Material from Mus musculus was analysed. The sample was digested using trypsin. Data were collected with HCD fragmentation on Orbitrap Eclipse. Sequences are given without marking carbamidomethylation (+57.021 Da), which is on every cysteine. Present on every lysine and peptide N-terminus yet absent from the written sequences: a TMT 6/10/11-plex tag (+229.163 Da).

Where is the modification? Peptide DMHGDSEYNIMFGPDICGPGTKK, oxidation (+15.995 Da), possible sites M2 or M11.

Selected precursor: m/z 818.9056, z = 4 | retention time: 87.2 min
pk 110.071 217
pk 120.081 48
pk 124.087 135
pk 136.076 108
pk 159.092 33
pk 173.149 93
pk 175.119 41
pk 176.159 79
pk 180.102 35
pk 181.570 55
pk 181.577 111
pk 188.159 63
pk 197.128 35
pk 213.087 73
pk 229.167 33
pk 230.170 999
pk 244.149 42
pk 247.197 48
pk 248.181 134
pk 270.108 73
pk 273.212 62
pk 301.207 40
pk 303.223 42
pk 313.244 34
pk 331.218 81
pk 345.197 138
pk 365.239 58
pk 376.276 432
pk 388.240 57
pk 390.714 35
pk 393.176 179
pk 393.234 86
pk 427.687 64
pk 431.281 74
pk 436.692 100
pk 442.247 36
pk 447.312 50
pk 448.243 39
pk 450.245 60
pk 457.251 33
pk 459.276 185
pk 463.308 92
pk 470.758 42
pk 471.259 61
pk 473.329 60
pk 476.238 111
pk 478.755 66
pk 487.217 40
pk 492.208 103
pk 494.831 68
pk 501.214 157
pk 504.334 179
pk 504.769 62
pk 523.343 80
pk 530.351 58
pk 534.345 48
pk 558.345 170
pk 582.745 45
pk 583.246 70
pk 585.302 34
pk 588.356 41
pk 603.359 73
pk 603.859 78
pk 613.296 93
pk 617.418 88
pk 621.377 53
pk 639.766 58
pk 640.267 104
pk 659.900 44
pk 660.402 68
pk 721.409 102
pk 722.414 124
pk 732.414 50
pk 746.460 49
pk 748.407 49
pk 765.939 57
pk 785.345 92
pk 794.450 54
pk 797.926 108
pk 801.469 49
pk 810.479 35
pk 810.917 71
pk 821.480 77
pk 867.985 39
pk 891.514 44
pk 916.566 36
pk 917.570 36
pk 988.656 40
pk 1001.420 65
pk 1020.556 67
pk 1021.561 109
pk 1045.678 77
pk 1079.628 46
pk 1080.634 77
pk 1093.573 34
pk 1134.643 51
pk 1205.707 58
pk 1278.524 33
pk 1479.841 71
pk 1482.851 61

site: M11 | peptide: DMHGDSEYNIM[Oxidation]FGPDICGPGTKK. Checked against b5(2+) at 393.176, b2 at 476.238 and b7(2+) at 501.214: M11 fits, no fit for M2.

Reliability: 99%
Fragment matches: 376.276 -> y1; 988.656 -> y5; 494.831 -> y5(2+); 1045.678 -> y6; 523.343 -> y6(2+); 1205.707 -> y7; 603.359 -> y7(2+); 659.900 -> y8(2+); 765.939 -> y10(2+); 794.450 -> y11(2+); 867.985 -> y12(2+); 345.197 -> b1; 476.238 -> b2; 613.296 -> b3; 785.345 -> b5; 393.176 -> b5(2+); 436.692 -> b6(2+); 1001.420 -> b7; 501.214 -> b7(2+); 582.745 -> b8(2+); 1278.524 -> b9; 639.766 -> b9(2+); 427.687 -> b6-H2O(2+); 492.208 -> b7-H2O(2+); 448.243 -> a2; 585.302 -> a3; 270.108 -> GPD internal; 110.071 -> Imm-H; 120.081 -> Imm-F; 136.076 -> Imm-Y; 230.170 -> tag ion; 603.859 -> y7(2+) iso1; 660.402 -> y8(2+) iso1